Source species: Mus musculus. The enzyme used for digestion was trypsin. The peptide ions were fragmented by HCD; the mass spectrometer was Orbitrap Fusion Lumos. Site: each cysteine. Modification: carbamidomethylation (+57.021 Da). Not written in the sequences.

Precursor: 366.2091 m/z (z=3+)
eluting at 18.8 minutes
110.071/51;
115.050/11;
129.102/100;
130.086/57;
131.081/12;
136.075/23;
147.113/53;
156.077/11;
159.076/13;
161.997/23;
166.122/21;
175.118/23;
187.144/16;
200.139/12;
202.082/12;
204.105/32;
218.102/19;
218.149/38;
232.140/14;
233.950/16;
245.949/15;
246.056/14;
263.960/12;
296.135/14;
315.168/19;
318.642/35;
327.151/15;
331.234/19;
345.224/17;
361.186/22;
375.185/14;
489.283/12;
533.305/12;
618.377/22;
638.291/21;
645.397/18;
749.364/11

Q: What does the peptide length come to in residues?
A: Peptide length = 10 residues.

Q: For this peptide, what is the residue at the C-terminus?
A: K (lysine).

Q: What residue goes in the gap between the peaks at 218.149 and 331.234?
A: The gap equals 113.085 and corresponds to leucine or isoleucine (L/I), which has a residue mass of 113.084.

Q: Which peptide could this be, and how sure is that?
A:
* KDAHSNLLAK 99%

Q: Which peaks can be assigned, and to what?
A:
147.11 → y1
218.15 → y2
331.23 → y3
166.12 → y3++
645.40 → y6
315.17 → b3
327.15 → b6++
129.10 → y1-H2O
130.09 → y1-NH3
200.14 → y2-H2O
218.10 → b4-NH3++
318.64 → b6-NH3++
749.36 → b7-NH3
375.19 → b7-NH3++
202.08 → internal SN
296.14 → internal AHS
110.07 → Imm-H

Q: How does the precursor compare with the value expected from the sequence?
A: Theoretical m/z = 366.2085, thus error = +1.7 ppm.

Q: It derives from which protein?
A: Protein NipSnap homolog 2 (Nipsnap2, O55126), residues 53 to 62.